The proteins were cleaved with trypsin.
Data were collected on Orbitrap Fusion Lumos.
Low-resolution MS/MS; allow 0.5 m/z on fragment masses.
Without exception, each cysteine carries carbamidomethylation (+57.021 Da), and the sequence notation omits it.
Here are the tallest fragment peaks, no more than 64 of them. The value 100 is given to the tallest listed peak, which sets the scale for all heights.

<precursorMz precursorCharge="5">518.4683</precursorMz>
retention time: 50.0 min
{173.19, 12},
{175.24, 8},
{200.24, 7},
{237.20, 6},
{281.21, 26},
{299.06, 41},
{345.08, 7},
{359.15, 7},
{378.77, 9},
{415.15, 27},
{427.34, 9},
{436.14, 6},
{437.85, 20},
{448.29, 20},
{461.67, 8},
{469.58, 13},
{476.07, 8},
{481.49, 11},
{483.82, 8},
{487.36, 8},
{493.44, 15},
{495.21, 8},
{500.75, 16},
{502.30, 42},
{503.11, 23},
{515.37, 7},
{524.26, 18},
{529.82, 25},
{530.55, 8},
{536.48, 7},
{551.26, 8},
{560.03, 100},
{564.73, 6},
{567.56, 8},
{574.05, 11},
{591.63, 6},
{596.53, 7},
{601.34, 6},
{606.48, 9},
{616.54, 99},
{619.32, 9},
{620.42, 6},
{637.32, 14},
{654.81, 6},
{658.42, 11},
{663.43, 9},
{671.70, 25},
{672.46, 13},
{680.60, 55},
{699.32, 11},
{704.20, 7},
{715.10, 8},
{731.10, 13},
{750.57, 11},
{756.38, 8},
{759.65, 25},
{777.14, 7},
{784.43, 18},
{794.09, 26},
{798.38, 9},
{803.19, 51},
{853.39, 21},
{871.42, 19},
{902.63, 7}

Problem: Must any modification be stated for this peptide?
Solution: The answer is no.

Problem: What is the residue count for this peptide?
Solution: Peptide length = 24 residues.

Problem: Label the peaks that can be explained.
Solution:
* 175.24 = y1 +R
* 437.85 = y8 2+
* 502.30 = y9 2+ +E
* 560.03 = y10 2+ +D
* 616.54 = y11 2+ +I
* 680.60 = y12 2+ +Q
* 731.10 = y13 2+ +T
* 759.65 = y14 2+ +G
* 803.19 = y15 2+ +S
* 637.32 = b6
* 784.43 = b7 +F
* 871.42 = b8 +S
* 536.48 = b10 2+ +LS
* 619.32 = b6-H2O
* 853.39 = b8-H2O
* 606.48 = b12-H2O 2+
* 200.24 = a2
* 756.38 = a7

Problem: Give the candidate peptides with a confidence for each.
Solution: NLHQSGFSLSGTQIDEGIRSASKR
Confidence in the match: 99%